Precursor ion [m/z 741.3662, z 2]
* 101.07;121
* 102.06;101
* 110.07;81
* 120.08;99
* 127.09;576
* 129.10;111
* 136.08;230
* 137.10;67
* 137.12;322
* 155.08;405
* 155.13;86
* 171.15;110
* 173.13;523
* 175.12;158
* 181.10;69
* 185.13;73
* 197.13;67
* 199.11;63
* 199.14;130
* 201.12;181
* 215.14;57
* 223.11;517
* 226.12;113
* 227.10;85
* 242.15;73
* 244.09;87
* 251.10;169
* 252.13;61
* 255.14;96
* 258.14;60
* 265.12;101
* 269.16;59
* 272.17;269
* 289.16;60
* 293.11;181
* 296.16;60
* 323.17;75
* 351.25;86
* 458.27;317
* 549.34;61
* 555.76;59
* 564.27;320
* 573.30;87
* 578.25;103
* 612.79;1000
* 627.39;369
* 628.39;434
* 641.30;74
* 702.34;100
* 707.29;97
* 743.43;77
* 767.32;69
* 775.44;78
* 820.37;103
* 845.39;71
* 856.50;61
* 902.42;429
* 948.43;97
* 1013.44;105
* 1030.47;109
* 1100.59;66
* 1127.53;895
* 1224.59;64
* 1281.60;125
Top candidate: SLGPPQGE(me)EDSVPR
Confidence: moderate
Next best: SLGPPQGEE(me)DSVPR - very weak
The site of the modification is ambiguous.
From protein: DNA-dependent protein kinase catalytic subunit (PRKDC, P78527); Position in protein: 2107-2120; Measured neutral mass: 1480.718 Da
Fragment assignments under the best match: y1+ at 175.12, y2+ at 272.17, y4+ at 458.27, y5+ at 573.30, y6+ at 702.34, y7+ at 845.39, y8+ at 902.42, y9+ at 1030.47, y10+ at 1127.53, y10++ at 564.27, y11+ at 1224.59, y11++ at 612.79, y12+ at 1281.60, y12++ at 641.30, b2+ at 201.12, b3+ at 258.14, y2-NH3+ at 255.14, y9-NH3+ at 1013.44, y10-NH3++ at 555.76, a2+ at 173.13, int GP-CO at 127.09, int GP at 155.08, int VP at 197.13, int PQ at 226.12, int GPP at 252.13, int PPQ at 323.17, imm. Q at 101.07, imm. E at 102.06

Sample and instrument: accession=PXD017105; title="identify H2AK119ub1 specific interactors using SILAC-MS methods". Material from Homo sapiens was analysed. Conditions of this sample: strain: HEK293T; material: nuclear extract pull-down; extract: mononucleosome pull-down, in-gel digest; bait: H2AK119ub1 mononucleosome and unmodified H2A mononucleosome mixed. Protease: trypsin. Acquisition: HCD on Q Exactive.